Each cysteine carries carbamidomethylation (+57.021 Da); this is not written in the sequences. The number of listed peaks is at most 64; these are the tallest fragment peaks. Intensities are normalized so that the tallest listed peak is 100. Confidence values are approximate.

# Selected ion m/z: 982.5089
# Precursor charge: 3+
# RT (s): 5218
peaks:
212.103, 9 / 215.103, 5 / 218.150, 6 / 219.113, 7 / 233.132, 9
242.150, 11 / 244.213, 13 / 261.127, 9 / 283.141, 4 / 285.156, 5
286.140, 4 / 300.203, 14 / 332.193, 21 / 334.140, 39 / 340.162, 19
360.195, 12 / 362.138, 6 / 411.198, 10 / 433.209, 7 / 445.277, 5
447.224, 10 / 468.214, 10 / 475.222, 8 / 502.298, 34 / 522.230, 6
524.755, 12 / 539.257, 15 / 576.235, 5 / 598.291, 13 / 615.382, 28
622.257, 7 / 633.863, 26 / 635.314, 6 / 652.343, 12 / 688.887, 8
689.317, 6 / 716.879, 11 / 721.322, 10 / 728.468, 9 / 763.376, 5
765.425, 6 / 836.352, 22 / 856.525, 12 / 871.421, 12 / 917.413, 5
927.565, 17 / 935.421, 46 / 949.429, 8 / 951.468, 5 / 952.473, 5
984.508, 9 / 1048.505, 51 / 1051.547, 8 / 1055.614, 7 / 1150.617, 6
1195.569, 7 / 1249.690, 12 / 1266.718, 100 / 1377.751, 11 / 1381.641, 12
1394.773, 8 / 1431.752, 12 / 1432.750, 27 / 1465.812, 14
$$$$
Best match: M(ox)LVDM(ox)VDVIFADVAQPNQAQIIGLNAK [99%]
PTMs: oxidation on M1 and oxidation on M5; Elemental formula: C129H213N33O41S2; Error: +0.4 ppm; Matched intensity: 78%; Precursor neutral mass: 2944.505 Da; Order taken from the database: M1-L2, A11-D12, P16-N17, A26-K27
Interpreted peaks:
- internal PN, 212.103
- internal VD, 215.103
- y2, 218.150
- internal FA, 219.113
- a2, 233.132
- internal QI, 242.150
- b2, 261.127
- internal GLN, 285.156
- internal ADV, 286.140
- y3, 332.193
- internal FAD, 334.140
- internal QPN, 340.162
- b3, 360.195
- internal VDM(ox), 362.138
- internal AQPN, 411.198
- internal FADV, 433.209
- y4, 445.277
- a4, 447.224
- b4, 475.222
- y5, 502.298
- internal PNQAQ, 539.257
- y6, 615.382
- b5, 622.257
- y12^2, 633.863
- internal PNQAQI, 652.343
- b6, 721.322
- y7, 728.468
- b7, 836.352
- y8, 856.525
- b8-CH4SO, 871.421
- b8-H2O, 917.413
- y9, 927.565
- b8, 935.421
- b9-CH4SO, 984.508
- b9, 1048.505
- y10, 1055.614
- b10, 1195.569
- y12-NH3, 1249.690
- y12, 1266.718
- y13-NH3, 1377.751
- b12, 1381.641
- y13, 1394.773
- y14, 1465.812

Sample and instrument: Derived from Entamoeba histolytica HM-1:IMSS. Sample conditions: strain: HM-1:IMSS; material: trophozoites; genotype: HA-EhRacM overexpression; treatment: DSP crosslinking; medium: BIS medium; extract: anti-HA co-immunoprecipitation eluate. Digestion protease: trypsin. Note that the instrument was Orbitrap Fusion Lumos.